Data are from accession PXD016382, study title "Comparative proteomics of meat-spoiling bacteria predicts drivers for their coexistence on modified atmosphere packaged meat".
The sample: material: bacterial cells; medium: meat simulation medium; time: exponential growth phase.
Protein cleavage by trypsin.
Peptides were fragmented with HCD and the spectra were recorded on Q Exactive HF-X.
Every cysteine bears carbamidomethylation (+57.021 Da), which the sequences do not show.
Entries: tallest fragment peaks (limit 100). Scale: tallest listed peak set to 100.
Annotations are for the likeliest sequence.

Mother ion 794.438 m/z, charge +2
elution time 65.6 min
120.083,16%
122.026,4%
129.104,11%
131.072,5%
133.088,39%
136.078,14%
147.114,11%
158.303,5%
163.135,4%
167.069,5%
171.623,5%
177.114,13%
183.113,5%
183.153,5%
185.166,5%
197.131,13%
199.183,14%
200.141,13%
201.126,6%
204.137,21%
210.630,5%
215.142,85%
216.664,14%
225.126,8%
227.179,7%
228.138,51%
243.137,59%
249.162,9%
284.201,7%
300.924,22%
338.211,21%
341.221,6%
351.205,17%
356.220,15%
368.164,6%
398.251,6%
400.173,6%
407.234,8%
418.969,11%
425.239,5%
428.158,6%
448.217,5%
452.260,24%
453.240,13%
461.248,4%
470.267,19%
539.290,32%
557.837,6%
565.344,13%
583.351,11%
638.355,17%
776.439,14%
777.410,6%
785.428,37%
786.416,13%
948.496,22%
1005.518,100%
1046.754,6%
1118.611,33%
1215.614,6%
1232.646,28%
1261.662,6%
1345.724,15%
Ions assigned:
147.114  y1 +K
204.137  y2 +G
351.205  y3 +F
452.260  y4 +T
539.290  y5 +S
638.355  y6 +V
785.428  y7 +F
948.496  y8 +Y
1005.518  y9 +G
1118.611  y10 +L
1232.646  y11 +N
1345.724  y12 +L
243.137  b2 +EI
356.220  b3 +L
470.267  b4 +N
583.351  b5 +L
129.104  y1-H2O
1215.614  y11-NH3
225.126  b2-H2O
338.211  b3-H2O
453.240  b4-NH3
565.344  b5-H2O
786.416  b7-NH3
215.142  a2
199.183  int(IL-CO)
200.141  int(LN-CO)
227.179  int(IL)
228.138  int(LN)
341.221  int(ILN)
368.164  int(GYF)
120.083  immonium F
136.078  immonium Y
Candidate: EILNLGYFVSTFGK
ID confidence: high, 99%
Formula: C76H114N16O21; Bonds covered: 12 of 13; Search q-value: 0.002; Neutral mass: 1586.861 Da; Cleavage: one end was not made by the enzyme